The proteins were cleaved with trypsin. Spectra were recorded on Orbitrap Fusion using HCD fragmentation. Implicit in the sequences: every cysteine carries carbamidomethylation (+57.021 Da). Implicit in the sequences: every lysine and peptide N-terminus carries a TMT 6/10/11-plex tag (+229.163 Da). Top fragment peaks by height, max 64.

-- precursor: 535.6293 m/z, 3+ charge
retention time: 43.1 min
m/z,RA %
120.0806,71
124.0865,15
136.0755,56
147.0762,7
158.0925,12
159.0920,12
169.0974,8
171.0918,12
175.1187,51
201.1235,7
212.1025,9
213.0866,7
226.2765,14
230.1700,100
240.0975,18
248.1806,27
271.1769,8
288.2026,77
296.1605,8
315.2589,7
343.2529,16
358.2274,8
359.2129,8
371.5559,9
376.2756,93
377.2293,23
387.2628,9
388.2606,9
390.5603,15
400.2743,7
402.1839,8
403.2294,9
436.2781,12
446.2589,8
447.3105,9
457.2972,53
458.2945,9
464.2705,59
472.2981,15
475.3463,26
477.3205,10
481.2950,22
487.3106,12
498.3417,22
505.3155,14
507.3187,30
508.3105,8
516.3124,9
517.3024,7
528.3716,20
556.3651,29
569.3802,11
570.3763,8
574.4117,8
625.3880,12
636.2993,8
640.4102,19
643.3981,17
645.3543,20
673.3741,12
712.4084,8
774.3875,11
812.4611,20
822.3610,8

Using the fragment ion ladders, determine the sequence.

The precursor is at m/z 535.6293, its charge is 3+, and its neutral mass is 1603.866 Da.

y series (read from the C-terminus; start 19.018, water plus a proton):
y1 175.1187: +156.1009 = R
y2 288.2026: +113.0839 = L/I
y3 403.2294: +115.0268 = D
y4 516.3124: +113.0830 = L/I
y5 645.3543: +129.0419 = E
End of the y ladder to MH+: 959.52 = a gap, left open

The b series is read from the N-terminus and starts from a proton (1.007):
b1 343.2529: +342.2456 = L/I with the terminal +229.16
b2 400.2743: +57.0214 = G
b3 457.2972: +57.0229 = G
b4 556.3651: +99.0679 = V
b5 643.3981: +87.0330 = S

Joining the ladders at b 643.3981 and y 645.3543: 317.13 = a gap that may be M + W (this step gives no order)

What the steps support is LGGVS[gap 317.13]ELDLR; they leave the rest open. Read L as L or I.

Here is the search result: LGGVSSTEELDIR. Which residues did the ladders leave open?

The gap of 317.13 is STE, calculated 317.122.
Calculated mass 1603.862 Da; observed 1603.866 Da.

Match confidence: very strong
Annotation: 158.0925 [y1-NH3] | 175.1187 [y1] | 230.1700 [cleaved tag] | 271.1769 [y2-NH3] | 288.2026 [y2] | 315.2589 [a1] | 343.2529 [b1] | 400.2743 [b2] | 403.2294 [y3] | 457.2972 [b3] | 516.3124 [y4] | 528.3716 [a4] | 556.3651 [b4] | 625.3880 [b5-H2O] | 643.3981 [b5] | 645.3543 [y5]